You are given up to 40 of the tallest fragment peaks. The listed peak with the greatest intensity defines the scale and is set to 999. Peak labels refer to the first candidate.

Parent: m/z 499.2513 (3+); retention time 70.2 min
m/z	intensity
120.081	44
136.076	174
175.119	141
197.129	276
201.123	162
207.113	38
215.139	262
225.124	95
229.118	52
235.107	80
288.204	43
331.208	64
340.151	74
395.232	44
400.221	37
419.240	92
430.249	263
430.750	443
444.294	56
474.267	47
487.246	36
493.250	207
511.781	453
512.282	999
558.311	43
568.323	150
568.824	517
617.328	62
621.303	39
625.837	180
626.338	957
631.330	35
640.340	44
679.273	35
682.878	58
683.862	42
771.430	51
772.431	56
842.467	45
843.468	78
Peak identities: y1+ 175.12 | y3+ 331.21 | y4+ 444.29 | y13++ 640.34 | y13-H2O++ 631.33 | p-H2O+++ 493.25
Assignment: ESAAVAVESGLIVGR, carrying a calcium ion in place of two protons (+37.947 Da) at an undetermined site (30%); another sequence or form (70%)

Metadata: The sample was prepared from Moorella thermoacetica ATCC 39073. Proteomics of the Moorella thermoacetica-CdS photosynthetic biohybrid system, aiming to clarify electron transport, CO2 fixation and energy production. Proteins extracted with 1% SDS and 8 M urea, sonicated, trypsin digested, C18 spin column cleanup; EASY-nano-LC 1200 coupled to Orbitrap Fusion Lumos, DDA, label-free. Peptides were produced with trypsin as the protease. Mass spectrometer Orbitrap Fusion Lumos, fragmentation HCD.